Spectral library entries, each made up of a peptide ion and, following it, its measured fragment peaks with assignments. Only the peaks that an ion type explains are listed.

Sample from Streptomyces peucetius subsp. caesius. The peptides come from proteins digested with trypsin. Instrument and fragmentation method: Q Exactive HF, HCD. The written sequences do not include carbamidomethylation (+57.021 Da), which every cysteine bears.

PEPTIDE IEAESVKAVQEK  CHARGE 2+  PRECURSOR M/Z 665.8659
102.055  143 <imm(E)>;
129.102  626 <y1-18>;
130.086  189 <y1-17>;
147.113  275 <y1>;
173.092  131 <int. EA-28>;
201.087  219 <int. EA>;
215.139  941 <a2>;
243.134  1000 <b2>;
258.145  259 <y2-18>;
276.155  209 <y2>;
288.119  82 <int. AES>;
314.172  299 <b3>;
386.203  127 <y3-18>;
387.188  223 <y3-17>;
404.215  102 <y3>;
500.276  94 <y9-18(2+)>;
503.282  162 <y4>;
509.286  138 <y9(2+)>;
544.800  585 <y10(2+)>;
574.318  390 <y5>;
600.318  213 <y11-18(2+)>;
609.323  342 <y11(2+)>;
685.390  116 <y6-17>;
702.417  397 <y6>;
801.483  195 <y7>;
888.518  336 <y8>;
927.516  83 <b9>;
1017.563  142 <y9>;
1088.592  470 <y10>
Est. probability: 99%